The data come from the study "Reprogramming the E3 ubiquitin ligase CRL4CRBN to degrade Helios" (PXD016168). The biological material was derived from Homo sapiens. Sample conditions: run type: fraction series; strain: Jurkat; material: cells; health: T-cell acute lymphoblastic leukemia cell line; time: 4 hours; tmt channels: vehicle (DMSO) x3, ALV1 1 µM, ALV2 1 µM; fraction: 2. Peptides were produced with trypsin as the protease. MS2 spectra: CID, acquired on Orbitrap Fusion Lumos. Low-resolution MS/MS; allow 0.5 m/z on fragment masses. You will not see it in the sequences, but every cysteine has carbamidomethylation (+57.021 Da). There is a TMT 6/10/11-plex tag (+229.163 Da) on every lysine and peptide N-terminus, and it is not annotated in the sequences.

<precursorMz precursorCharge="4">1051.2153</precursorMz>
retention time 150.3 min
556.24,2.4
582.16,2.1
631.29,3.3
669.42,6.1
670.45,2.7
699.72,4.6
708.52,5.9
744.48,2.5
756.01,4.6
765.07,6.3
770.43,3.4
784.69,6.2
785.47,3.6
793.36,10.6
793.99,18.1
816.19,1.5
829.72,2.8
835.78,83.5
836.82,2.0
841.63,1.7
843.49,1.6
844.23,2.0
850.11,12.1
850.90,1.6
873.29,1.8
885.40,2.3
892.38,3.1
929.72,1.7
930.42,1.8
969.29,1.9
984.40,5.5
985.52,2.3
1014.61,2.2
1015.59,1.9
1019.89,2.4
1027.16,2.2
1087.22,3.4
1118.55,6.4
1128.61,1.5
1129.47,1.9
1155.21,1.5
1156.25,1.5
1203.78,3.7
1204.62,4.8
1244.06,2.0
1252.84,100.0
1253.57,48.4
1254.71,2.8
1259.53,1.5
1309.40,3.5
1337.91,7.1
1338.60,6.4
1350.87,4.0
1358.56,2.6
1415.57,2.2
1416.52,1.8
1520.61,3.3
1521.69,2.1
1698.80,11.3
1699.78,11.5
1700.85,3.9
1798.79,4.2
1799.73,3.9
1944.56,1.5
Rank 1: AGPTLTDENGDDLGLPPS[Phospho]PGDTSYYQDQVDDFHEAR - 30% / AGPTLTDENGDDLGLPPSPGDTS[Phospho]YYQDQVDDFHEAR - 10% / other - 60%
Interpreted peaks (best match):
556.24,2.4 <b(4)>
582.16,2.1 <?>
631.29,3.3 <?>
669.42,6.1 <b(5)>
670.45,2.7 <b(5)+i>
699.72,4.6 <?>
708.52,5.9 <?>
744.48,2.5 <?>
756.01,4.6 <?>
765.07,6.3 <?>
770.43,3.4 <b(6)>
784.69,6.2 <?>
785.47,3.6 <?>
793.36,10.6 <b(14)^2>
793.99,18.1 <?>
816.19,1.5 <?>
829.72,2.8 <?>
835.78,83.5 <y(21)^3>
836.82,2.0 <?>
841.63,1.7 <?>
843.49,1.6 <?>
844.23,2.0 <?>
850.11,12.1 <b(15)^2>
850.90,1.6 <?>
873.29,1.8 <?>
885.40,2.3 <b(7)>
892.38,3.1 <?>
929.72,1.7 <?>
930.42,1.8 <?>
969.29,1.9 <?>
984.40,5.5 <?>
985.52,2.3 <?>
1014.61,2.2 <b(8)>
1015.59,1.9 <?>
1019.89,2.4 <?>
1027.16,2.2 <?>
1087.22,3.4 <?>
1118.55,6.4 <?>
1128.61,1.5 <b(9)>
1129.47,1.9 <?>
1155.21,1.5 <?>
1156.25,1.5 <?>
1203.78,3.7 <?>
1204.62,4.8 <?>
1244.06,2.0 <?>
1252.84,100.0 <y(21)^2>
1253.57,48.4 <?>
1254.71,2.8 <?>
1259.53,1.5 <?>
1309.40,3.5 <?>
1337.91,7.1 <y(23)^2>
1338.60,6.4 <?>
1350.87,4.0 <?>
1358.56,2.6 <?>
1415.57,2.2 <b(12)>
1416.52,1.8 <b(12)+i>
1520.61,3.3 <?>
1521.69,2.1 <?>
1698.80,11.3 <b(15)>
1699.78,11.5 <b(15)+i>
1700.85,3.9 <?>
1798.79,4.2 <?>
1799.73,3.9 <?>
1944.56,1.5 <?>